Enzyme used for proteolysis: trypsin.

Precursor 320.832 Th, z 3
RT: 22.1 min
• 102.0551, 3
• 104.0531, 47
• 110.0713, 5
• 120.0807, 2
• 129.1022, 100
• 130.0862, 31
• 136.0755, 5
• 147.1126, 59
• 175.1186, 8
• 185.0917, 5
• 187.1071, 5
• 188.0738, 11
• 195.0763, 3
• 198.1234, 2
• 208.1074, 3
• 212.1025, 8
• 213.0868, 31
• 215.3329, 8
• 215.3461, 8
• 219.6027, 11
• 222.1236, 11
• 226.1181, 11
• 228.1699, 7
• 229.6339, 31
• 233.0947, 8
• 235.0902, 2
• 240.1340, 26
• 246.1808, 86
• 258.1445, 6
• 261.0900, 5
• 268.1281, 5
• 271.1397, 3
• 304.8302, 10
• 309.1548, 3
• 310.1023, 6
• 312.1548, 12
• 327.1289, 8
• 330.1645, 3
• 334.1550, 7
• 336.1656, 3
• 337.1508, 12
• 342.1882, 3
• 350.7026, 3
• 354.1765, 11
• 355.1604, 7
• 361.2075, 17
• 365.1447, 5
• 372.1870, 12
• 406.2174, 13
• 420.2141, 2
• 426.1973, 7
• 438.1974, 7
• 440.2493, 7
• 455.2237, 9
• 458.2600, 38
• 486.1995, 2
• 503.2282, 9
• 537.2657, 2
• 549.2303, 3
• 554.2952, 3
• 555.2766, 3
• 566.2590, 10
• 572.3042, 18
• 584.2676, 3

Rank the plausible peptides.
#1 MEKNPDVK (0.99)

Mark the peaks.
102.0551 imm E; 104.0531 imm M; 129.1022 y1-H2O; 130.0862 y1-NH3; 147.1126 y1; 185.0917 PD-CO internal; 212.1025 NP internal; 213.0868 PD internal; 228.1699 y2-H2O; 229.6339 y4++; 233.0947 a2; 240.1340 EK-H2O internal; 246.1808 y2; 258.1445 EK internal; 261.0900 b2; 312.1548 PDV internal; 327.1289 NPD internal; 342.1882 y6-NH3++; 350.7026 y6++; 354.1765 EKN-H2O internal; 361.2075 y3; 372.1870 EKN internal; 406.2174 y7-H2O++; 426.1973 NPDV internal; 440.2493 y4-H2O; 455.2237 KNPD internal; 458.2600 y4; 486.1995 b4-NH3; 503.2282 b4; 554.2952 y5-H2O; 555.2766 y5-NH3; 572.3042 y5

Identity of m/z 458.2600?
m/z 458.2600 corresponds to y4, i.e. the last 4 residues (PDVK), charge 1+.